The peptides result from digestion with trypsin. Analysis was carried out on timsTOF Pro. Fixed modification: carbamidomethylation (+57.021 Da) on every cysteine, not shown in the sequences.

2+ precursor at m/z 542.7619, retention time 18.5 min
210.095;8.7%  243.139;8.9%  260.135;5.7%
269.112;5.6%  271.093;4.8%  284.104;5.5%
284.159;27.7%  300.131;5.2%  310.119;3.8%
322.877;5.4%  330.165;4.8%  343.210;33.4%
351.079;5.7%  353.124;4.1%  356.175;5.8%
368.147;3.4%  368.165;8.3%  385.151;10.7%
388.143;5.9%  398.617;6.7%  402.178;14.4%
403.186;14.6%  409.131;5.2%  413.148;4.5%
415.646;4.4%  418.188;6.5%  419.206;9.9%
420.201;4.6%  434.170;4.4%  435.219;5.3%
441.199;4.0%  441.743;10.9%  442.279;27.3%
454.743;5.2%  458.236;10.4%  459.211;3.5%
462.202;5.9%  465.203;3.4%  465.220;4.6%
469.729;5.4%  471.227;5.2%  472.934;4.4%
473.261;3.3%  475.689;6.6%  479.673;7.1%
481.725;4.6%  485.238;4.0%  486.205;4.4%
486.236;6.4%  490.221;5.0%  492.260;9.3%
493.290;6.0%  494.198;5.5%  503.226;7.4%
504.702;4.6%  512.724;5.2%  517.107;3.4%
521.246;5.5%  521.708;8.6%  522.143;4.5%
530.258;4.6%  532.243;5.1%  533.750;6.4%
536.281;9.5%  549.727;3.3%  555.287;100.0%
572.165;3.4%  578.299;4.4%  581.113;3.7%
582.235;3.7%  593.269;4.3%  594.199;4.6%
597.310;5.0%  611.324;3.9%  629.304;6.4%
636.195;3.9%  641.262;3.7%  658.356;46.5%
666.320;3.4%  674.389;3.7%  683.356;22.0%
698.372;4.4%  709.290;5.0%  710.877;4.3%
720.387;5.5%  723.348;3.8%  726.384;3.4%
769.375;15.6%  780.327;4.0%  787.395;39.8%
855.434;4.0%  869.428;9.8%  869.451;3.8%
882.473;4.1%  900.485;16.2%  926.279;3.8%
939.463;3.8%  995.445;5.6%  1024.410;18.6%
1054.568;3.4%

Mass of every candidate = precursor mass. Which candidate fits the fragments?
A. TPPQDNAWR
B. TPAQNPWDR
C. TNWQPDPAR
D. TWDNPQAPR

Option C: TNWQPDPAR. Matched b and y ions: 0 for A, 0 for B, 7 for C and 1 for D.

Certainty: very high, 99%
Assignments:
y(3)	343.210
b(3)-NH3	385.151
b(3)	402.178
y(7) 2+	435.219
y(4)	458.236
y(5)	555.287
y(6)-NH3	666.320
y(6)	683.356
y(7)	869.428